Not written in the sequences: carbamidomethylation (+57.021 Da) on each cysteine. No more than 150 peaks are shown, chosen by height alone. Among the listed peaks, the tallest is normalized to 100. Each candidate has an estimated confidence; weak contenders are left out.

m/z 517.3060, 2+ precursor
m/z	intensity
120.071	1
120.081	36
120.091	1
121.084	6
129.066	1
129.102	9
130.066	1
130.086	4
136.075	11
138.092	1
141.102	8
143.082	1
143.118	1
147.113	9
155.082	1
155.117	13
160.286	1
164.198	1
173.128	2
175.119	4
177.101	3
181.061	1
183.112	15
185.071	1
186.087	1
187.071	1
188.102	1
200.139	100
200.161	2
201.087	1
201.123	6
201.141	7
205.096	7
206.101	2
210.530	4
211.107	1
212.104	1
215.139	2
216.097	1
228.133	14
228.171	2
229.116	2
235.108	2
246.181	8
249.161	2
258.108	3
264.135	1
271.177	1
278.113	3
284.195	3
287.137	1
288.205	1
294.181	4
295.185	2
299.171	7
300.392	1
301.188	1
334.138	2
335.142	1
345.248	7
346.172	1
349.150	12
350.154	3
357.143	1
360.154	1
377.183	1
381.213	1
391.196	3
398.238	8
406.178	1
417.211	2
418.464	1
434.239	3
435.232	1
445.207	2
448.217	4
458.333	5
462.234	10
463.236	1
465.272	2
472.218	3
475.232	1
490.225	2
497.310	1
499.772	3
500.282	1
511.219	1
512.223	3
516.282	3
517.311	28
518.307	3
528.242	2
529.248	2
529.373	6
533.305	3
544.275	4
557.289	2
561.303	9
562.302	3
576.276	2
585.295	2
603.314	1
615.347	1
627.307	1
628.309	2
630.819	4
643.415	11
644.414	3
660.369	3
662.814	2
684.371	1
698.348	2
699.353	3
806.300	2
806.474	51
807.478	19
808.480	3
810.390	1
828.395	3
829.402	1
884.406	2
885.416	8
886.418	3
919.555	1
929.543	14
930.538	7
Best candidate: NIYNALVVK
Confidence in the match: high, 99%
Not ruled out: -
Elemental formula: C48H80N12O13
Matched intensity: 50%
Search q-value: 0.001
Protein match: ATP synthase subunit beta, chloroplastic (atpB, P19366)
Residues: 42-50
Measured neutral mass: 1032.597 Da
Residues the ladder does not order: none
Annotation: y1 147.113 | y2 246.181 | y3 345.248 | y4 458.333 | y5 529.373 | y6 643.415 | y7 806.474 | y8 919.555 | b2 228.133 | b3 391.196 | b5 576.276 | y1-H2O 129.102 | y1-NH3 130.086 | y2-H2O 228.171 | b2-NH3 211.107 | a2 200.139 | NA internal 186.087 | YN internal 278.113 | ALV internal 284.195 | NAL internal 299.171 | YNA internal 349.150 | NALV internal 398.238 | IYNA internal 462.234 | Imm-Y 136.075 | YNA internal M+1 350.154 | IYNA internal M+1 463.236 | y6 M+1 644.414 | y7 M+1 807.478 | y7 M+2 808.480

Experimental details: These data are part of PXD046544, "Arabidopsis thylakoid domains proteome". The specimen is from Arabidopsis thaliana. Experimental condition: strain: Col-0; genotype: wild type; material: thylakoid grana fraction. Proteolysis: trypsin. MS/MS on Q Exactive, fragmentation by HCD.